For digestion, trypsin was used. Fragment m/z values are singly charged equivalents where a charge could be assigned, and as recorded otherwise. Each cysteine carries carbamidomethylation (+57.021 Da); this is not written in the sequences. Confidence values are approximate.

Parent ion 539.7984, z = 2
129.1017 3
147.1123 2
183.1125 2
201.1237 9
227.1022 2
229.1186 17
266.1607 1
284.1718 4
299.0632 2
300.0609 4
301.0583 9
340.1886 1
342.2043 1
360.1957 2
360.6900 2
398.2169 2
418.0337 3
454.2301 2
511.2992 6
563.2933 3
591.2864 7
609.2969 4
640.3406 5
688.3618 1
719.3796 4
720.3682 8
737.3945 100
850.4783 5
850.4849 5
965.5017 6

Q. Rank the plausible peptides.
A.
#1 LDIPELNHK	0.99

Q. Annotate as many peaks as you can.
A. 129.1017 y1-H2O, 147.1123 y1, 201.1237 a2, 227.1022 int(PE), 229.1186 b2, 266.1607 y2-H2O, 284.1718 y2, 340.1886 int(IPE), 342.2043 b3, 360.1957 y6-H2O++, 360.6900 y6-NH3++, 398.2169 y3, 454.2301 int(PELN), 511.2992 y4, 591.2864 int(PELNH), 640.3406 y5, 719.3796 y6-H2O, 720.3682 y6-NH3, 737.3945 y6, 850.4783 y7, 965.5017 y8